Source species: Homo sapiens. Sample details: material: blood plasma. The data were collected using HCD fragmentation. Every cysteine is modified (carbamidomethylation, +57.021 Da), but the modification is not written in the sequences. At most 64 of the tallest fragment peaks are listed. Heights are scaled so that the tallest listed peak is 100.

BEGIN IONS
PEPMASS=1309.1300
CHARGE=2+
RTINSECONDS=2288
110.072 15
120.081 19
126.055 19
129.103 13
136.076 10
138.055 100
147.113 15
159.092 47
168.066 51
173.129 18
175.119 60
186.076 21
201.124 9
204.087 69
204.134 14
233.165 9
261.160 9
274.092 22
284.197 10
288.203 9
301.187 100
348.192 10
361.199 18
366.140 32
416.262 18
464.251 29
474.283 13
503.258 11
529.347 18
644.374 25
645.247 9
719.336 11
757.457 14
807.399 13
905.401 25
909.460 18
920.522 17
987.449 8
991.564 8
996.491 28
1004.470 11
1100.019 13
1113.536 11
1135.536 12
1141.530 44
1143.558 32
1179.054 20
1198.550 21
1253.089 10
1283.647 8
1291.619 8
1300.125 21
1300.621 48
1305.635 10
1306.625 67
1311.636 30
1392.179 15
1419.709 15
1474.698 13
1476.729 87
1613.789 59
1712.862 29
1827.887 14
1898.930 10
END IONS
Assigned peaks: imm. H (110.072) | imm. F (120.081) | imm. Y (136.076) | imm. W (159.092) | y1 (175.119) | a2 (233.165) | b2 (261.160) | b3 (348.192) | y2 (361.199) | y3 (474.283) | b7 (719.336) | y13++ (807.399) | b9 (905.401) | y7 (909.460) | b10-NH3 (987.449) | y8 (996.491) | b10 (1004.470) | y19++ (1100.019) | a11 (1113.536) | y20++ (1135.536) | b11 (1141.530) | y9 (1143.558) | y21++ (1179.054) | b12 (1198.550) | a13 (1283.647) | precursor-H2O++ (1300.125) | precursor-NH3++ (1300.621) | y10 (1306.625) | b13 (1311.636) | y11 (1419.709) | b14 (1474.698) | y12 (1476.729) | y13 (1613.789) | y14 (1712.862) | y15 (1827.887) | y16 (1898.930)
Proposed sequence: LFSAGNEADVHGIYFSGNTYLWR - 0.99
PTMs: none
Molecular formula: C121H169N31O35
Mass error: +2.2 ppm
Matched intensity: 56%
Bonds covered: 16 of 22
Measured neutral mass: 2616.245 Da
Order taken from the database: L1-F2, G5-E7, G17-Y20